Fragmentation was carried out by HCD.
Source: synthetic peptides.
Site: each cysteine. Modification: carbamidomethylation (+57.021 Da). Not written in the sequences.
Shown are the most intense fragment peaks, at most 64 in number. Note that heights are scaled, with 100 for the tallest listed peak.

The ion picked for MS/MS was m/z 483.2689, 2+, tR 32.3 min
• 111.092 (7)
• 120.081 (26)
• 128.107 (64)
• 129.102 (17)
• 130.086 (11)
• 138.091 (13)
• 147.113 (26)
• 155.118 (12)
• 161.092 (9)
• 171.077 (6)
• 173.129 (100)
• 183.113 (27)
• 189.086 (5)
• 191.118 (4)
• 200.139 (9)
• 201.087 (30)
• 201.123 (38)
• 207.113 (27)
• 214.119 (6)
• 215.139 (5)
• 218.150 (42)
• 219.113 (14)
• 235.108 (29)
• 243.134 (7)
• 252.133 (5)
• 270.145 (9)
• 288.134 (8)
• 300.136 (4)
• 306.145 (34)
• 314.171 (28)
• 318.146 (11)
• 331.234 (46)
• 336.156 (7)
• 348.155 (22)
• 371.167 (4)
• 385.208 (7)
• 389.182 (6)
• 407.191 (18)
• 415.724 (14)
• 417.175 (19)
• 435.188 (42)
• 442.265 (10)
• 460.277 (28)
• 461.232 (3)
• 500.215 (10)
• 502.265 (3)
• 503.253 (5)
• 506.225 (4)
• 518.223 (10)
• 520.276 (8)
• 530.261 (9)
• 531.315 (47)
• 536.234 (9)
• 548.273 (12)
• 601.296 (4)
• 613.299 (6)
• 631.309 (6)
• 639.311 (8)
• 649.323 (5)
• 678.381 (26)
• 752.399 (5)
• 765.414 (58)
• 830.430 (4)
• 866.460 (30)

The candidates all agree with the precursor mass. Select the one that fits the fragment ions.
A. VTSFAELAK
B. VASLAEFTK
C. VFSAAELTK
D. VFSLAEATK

(A)
The b and y ion matches total 9 for A, 3 for B, 2 for C and 2 for D.

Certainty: 0.99
Peak identities:
mz,ion
147.11,y1
218.15,y2
331.23,y3
460.28,y4
531.32,y5
678.38,y6
765.41,y7
866.46,y8
201.12,b2
129.10,y1-H2O
130.09,y1-NH3
200.14,y2-H2O
442.27,y4-H2O
183.11,b2-H2O
270.15,b3-H2O
173.13,a2
161.09,TS-CO internal
171.08,TS-H2O internal
189.09,TS internal
191.12,FA-CO internal
201.09,AE internal
207.11,SF-CO internal
215.14,EL-CO internal
219.11,FA internal
235.11,SF internal
243.13,EL internal
288.13,SFA-H2O internal
306.15,SFA internal
314.17,AEL internal
318.15,TSF-H2O internal
336.16,TSF internal
348.16,FAE internal
385.21,AELA internal
407.19,TSFA internal
435.19,SFAE internal
120.08,F immonium